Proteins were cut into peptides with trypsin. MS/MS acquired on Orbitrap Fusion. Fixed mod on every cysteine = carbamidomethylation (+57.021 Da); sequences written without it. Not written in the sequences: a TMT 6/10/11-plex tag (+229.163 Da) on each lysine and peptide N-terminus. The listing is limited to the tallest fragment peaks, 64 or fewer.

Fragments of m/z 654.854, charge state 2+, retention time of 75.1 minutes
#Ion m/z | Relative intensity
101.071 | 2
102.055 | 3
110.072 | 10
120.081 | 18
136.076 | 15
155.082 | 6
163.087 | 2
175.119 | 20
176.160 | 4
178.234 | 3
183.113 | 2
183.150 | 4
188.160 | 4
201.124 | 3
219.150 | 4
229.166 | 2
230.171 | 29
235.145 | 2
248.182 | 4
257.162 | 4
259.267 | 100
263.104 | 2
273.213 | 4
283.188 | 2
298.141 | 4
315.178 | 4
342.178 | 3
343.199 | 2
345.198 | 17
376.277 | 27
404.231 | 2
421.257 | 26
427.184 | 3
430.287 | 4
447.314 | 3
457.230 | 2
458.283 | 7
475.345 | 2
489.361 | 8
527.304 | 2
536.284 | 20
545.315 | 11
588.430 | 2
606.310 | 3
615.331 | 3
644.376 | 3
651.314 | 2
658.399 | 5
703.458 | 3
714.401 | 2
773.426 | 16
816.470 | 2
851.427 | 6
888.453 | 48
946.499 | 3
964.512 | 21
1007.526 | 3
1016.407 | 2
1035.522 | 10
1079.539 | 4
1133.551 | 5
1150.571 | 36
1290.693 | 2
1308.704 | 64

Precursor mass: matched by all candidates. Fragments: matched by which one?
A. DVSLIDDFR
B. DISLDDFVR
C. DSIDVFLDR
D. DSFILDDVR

Answer: B
b and y ion matches: 4 for A, 13 for B, 4 for C and 4 for D.

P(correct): 99%
Annotated peaks:
precursor 1308.704
b6 888.453
whole tag 230.171
y3 421.257
y8 964.512
y4 536.284
y1 175.119
immonium F 120.081
b1 345.198
b5 773.426
b3 545.315
b7 1035.522
b2 458.283
y7 851.427
b4 658.399
a2 430.287
y2-17 257.162
a7 1007.526
y8-18 946.499
y5 651.314
y3-17 404.231
b3-18 527.304